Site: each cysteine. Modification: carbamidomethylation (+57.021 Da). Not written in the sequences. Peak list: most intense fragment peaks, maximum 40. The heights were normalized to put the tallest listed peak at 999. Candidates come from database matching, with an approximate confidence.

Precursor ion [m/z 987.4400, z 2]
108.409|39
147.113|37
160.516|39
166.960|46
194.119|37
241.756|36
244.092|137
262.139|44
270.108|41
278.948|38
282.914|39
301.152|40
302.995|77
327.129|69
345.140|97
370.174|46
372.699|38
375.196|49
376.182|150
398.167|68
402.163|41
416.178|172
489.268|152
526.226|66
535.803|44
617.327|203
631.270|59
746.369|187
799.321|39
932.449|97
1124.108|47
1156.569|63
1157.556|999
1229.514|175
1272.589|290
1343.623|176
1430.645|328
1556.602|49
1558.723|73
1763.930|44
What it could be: {"GGETAQSADPQWEQLNN(+0.98)K": "98%"}
Modified residues: deamidation on N17; Molecular formula: C82H124N24O33; Calculated mass: 1972.8763 Da; Error: -5.5 ppm; Matched intensity: 79%; Protein: Heparin cofactor 2 (SERPIND1, P05546); Residues: 31-48; Protein's organism: Homo sapiens; Precursor neutral mass: 1972.865 Da; Residues the ladder does not order: G1-E3, P10-Q11
Fragment matches: 1157.556 [y9], 1430.645 [y12], 1272.589 [y10], 617.327 [y5], 746.369 [y6], 1343.623 [y11], 416.178 [b5], 489.268 [y4], 376.182 [y3], 244.092 [b3], 345.140 [b4], 932.449 [y7], 1558.723 [y13], 327.129 [b4-H2O], 398.167 [b5-H2O], 526.226 [b6-H2O], 631.270 [b7], 262.139 [y2], 402.163 [int(QSAD)], 301.152 [int(TAQ)], 799.321 [b9-H2O], 147.113 [y1]

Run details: In terms of species, the sample is from Homo sapiens. Recorded for this sample: extract: depleted plasma, basic reversed-phase peptide fraction; fraction: 2. Enzyme: trypsin. Fragmentation was done with HCD.